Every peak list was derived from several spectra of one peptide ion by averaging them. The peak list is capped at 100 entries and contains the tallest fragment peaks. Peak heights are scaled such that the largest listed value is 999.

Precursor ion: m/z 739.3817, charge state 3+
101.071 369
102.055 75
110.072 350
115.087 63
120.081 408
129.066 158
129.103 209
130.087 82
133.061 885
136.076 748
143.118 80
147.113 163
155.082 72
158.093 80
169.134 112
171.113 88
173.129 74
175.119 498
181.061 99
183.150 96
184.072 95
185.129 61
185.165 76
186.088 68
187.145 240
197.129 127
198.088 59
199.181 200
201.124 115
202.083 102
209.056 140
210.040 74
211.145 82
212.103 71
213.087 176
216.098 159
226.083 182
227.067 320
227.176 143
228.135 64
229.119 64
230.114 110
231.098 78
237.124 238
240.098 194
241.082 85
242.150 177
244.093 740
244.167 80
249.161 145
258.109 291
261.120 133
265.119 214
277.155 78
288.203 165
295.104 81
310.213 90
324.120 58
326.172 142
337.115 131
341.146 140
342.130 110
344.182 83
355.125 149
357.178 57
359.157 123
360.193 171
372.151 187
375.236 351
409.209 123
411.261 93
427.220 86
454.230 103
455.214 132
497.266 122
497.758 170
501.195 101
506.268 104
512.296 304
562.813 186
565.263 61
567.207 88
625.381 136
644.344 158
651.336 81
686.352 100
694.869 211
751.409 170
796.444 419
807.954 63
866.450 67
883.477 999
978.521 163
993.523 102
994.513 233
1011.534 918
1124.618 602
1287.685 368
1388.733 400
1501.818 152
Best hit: DQQETLLTYLQSGNLHSLR (confidence 0.99)
PTMs: none; Elemental formula: C95H154N28O33; Calculated mass: 2215.1233 Da; Share of listed intensity explained: 71%; Backbone bonds with an ion: 16 of 18; Protein: HTH-type transcriptional regulator MlrA (mlrA, P33358); Taxon: Escherichia coli; Order not shown by the fragments: D1-Q2, G13-N14
Identified fragments: 101.071 imm(Q) | 102.055 imm(E) | 110.072 imm(H) | 136.076 imm(Y) | 158.093 y1-NH3 | 173.129 internal SL-CO | 175.119 y1 | 199.181 internal LL-CO | 201.124 internal SL | 213.087 internal ET-H2O | 216.098 a2 | 226.083 b2-H2O | 227.067 b2-NH3 | 227.176 internal LL | 228.135 internal NL | 230.114 internal QE-CO | 231.098 internal ET | 237.124 internal TY-CO | 240.098 internal QE-H2O | 242.150 internal LQ | 244.093 b2 | 249.161 internal YL-CO | 258.109 internal QE | 265.119 internal TY | 277.155 internal YL | 288.203 y2 | 326.172 internal ETL-H2O | 341.146 internal QET-H2O | 344.182 internal ETL | 355.125 b3-NH3 | 359.157 internal QET | 372.151 b3 | 375.236 y3 | 497.266 y9-H2O²⁺ | 497.758 y9-NH3²⁺ | 501.195 b4 | 506.268 y9²⁺ | 512.296 y4 | 562.813 y10²⁺ | 625.381 y5 | 644.344 y11²⁺ | 686.352 y12-NH3²⁺ | 694.869 y12²⁺ | 751.409 y13²⁺ | 796.444 y7 | 807.954 y14²⁺ | 866.450 y8-NH3 | 883.477 y8 | 978.521 y17-NH3²⁺ | 993.523 y9-H2O | 994.513 y9-NH3 | 1011.534 y9 | 1124.618 y10 | 1287.685 y11 | 1388.733 y12 | 1501.818 y13

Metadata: Organism(s): Escherichia coli. Fragmentation = HCD.